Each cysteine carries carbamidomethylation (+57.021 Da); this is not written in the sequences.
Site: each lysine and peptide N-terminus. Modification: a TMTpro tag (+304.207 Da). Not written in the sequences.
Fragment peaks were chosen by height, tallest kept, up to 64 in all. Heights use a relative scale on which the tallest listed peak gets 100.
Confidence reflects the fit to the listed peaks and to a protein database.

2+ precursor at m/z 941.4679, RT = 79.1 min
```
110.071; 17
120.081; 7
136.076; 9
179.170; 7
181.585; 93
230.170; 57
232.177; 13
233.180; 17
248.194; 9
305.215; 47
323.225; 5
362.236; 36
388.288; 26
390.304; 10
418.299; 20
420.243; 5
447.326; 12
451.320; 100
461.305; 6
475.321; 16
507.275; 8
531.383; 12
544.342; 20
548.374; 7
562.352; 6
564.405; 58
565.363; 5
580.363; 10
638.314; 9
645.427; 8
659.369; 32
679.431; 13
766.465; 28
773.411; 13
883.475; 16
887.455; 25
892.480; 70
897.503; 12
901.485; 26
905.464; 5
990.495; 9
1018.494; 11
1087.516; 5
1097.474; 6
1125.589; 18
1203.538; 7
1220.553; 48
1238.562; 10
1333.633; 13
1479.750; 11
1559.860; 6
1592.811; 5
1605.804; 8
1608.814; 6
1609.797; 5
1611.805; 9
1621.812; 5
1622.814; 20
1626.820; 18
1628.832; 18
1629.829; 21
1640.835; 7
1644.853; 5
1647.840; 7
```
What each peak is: tag ion (305.22) | b1 (362.24) | a2 (447.33) | y1 (451.32) | b2 (475.32) | b3-H3PO4 (544.34) | y2 (564.41) | b4-H3PO4 (659.37) | y3 (679.43) | y4 (766.47) | b5-H3PO4 (773.41) | b6-H3PO4 (887.46) | precursor-H3PO4 2+ (892.48) | y5 (897.50) | b7-H3PO4 (1018.49) | y7 (1125.59) | b9-H3PO4 (1220.55) | b10-H3PO4 (1333.63)
Peptide: GLS[Phospho]DNNMSDIK (prob. 99%)
Calculated monoisotopic mass: 1880.9200 Da | Protein: Debranching enzyme-associated ribonuclease, putative (PF3D7_1220400, Q8I5K9) | Residues: 38-48 | Organism: Plasmodium falciparum | Measured neutral mass: 1880.921 Da

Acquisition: Sample: Plasmodium falciparum 3D7. Proteolysis was carried out with trypsin. Fragmentation by HCD; spectra measured on Orbitrap Eclipse.